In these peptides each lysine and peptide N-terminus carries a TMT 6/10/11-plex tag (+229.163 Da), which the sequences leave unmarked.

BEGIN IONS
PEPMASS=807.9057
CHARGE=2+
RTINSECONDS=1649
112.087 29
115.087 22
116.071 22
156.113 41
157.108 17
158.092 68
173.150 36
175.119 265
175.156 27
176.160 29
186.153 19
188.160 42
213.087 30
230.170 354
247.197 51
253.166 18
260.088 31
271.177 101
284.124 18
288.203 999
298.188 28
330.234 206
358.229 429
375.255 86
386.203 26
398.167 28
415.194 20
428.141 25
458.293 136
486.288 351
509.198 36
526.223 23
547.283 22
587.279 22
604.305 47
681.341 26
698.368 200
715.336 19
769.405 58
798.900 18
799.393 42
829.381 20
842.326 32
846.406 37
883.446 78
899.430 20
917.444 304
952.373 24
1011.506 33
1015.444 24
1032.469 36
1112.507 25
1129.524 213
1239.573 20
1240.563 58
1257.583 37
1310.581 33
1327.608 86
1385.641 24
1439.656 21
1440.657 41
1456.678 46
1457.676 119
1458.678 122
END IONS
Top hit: QQPDANQGSGDLR (99%)
Monoisotopic mass: 1613.7961 Da | Error: +0.5 ppm | Intensity explained: 83% | Backbone bonds with an ion: 10 of 12 | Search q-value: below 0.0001 | Source protein: S-adenosylmethionine decarboxylase proenzyme (AMD1, P17707) | Organism: Homo sapiens
Ions assigned: 112.087 -> R-NH3 immonium | 157.108 -> y1-H2O | 158.092 -> y1-NH3 | 175.119 -> y1 | 213.087 -> int PD | 230.170 -> tag ion | 260.088 -> int SGD | 271.177 -> y2-NH3 | 284.124 -> int PDA | 288.203 -> y2 | 330.234 -> a1 | 358.229 -> b1 | 386.203 -> y3-NH3 | 398.167 -> int PDAN | 415.194 -> y8-NH3 2+ | 458.293 -> a2 | 486.288 -> b2 | 526.223 -> int PDANQ | 547.283 -> y5 | 587.279 -> y6-NH3 | 604.305 -> y6 | 681.341 -> b4-NH3 | 698.368 -> b4 | 715.336 -> y7-NH3 | 769.405 -> b5 | 798.900 -> parent-H2O 2+ | 799.393 -> parent-NH3 2+ | 829.381 -> y8-NH3 | 846.406 -> y8 | 883.446 -> b6 | 899.430 -> y9-H2O | 917.444 -> y9 | 1011.506 -> b7 | 1015.444 -> y10-NH3 | 1032.469 -> y10 | 1112.507 -> y11-NH3 | 1129.524 -> y11 | 1239.573 -> y12-H2O | 1240.563 -> y12-NH3 | 1257.583 -> y12 | 1310.581 -> b11-NH3 | 1327.608 -> b11

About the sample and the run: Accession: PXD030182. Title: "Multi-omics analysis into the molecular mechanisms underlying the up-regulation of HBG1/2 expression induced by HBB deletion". The sample was obtained from Homo sapiens. Experimental condition: strain: HUDEP2; material: cells; mixed conditions: wild type and HBB knockout. The proteins were cleaved with trypsin. How were the spectra acquired? On LTQ Orbitrap, using HCD.